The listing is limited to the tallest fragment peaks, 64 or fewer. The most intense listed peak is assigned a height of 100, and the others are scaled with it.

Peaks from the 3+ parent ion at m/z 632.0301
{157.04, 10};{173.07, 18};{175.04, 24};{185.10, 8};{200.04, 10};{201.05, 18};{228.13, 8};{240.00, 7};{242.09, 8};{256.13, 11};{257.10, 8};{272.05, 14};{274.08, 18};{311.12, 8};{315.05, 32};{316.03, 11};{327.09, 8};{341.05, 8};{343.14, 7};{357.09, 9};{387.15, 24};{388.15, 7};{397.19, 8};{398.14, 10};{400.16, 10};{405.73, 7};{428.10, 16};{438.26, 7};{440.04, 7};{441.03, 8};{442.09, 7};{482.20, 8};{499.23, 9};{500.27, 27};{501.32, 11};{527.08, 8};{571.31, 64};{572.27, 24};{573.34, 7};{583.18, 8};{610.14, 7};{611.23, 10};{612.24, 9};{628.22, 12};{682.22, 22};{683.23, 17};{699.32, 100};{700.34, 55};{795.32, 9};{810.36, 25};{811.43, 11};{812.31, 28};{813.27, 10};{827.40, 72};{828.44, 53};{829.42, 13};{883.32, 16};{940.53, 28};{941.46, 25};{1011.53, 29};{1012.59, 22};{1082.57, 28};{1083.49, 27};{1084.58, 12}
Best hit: AENIEAAIAALQQALLVR (0.99)
PTMs: none; Molecular formula: C83H144N24O26; Precursor error: +0.1 ppm; Bond coverage: 14 of 17; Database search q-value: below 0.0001; Species: Trichodesmium erythraeum; Neutral mass: 1893.068 Da; Order taken from the database: A1-E2, E5-A6, A7-I8
Peaks accounted for:
{157.04, 10} y1-H2O;{173.07, 18} a2;{175.04, 24} y1;{185.10, 8} unassigned;{200.04, 10} unassigned;{201.05, 18} b2;{228.13, 8} unassigned;{240.00, 7} unassigned;{242.09, 8} unassigned;{256.13, 11} y2-H2O;{257.10, 8} unassigned;{272.05, 14} unassigned;{274.08, 18} y2;{311.12, 8} unassigned;{315.05, 32} b3;{316.03, 11} unassigned;{327.09, 8} unassigned;{341.05, 8} unassigned;{343.14, 7} unassigned;{357.09, 9} unassigned;{387.15, 24} y3;{388.15, 7} y3 iso1;{397.19, 8} unassigned;{398.14, 10} unassigned;{400.16, 10} a4;{405.73, 7} unassigned;{428.10, 16} b4;{438.26, 7} unassigned;{440.04, 7} unassigned;{441.03, 8} unassigned;{442.09, 7} unassigned;{482.20, 8} unassigned;{499.23, 9} unassigned;{500.27, 27} y4;{501.32, 11} y4 iso1;{527.08, 8} unassigned;{571.31, 64} y5;{572.27, 24} y5 iso1;{573.34, 7} unassigned;{583.18, 8} unassigned;{610.14, 7} b6-H2O;{611.23, 10} unassigned;{612.24, 9} unassigned;{628.22, 12} b6;{682.22, 22} b7-NH3;{683.23, 17} unassigned;{699.32, 100} y6;{700.34, 55} y6 iso1;{795.32, 9} b8-NH3;{810.36, 25} y7-NH3;{811.43, 11} y7-NH3 iso1;{812.31, 28} b8;{813.27, 10} b8 iso1;{827.40, 72} y7;{828.44, 53} unassigned;{829.42, 13} unassigned;{883.32, 16} b9;{940.53, 28} y8;{941.46, 25} unassigned;{1011.53, 29} y9;{1012.59, 22} y9 iso1;{1082.57, 28} y10;{1083.49, 27} unassigned;{1084.58, 12} unassigned

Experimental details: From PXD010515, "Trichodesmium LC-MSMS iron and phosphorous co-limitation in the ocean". Taxon: Trichodesmium erythraeum IMS101. The sample: strain: IMS101. Proteolytic enzyme: trypsin. Which instrument? Orbitrap Fusion. Expect fragment mass errors of up to 0.5 m/z.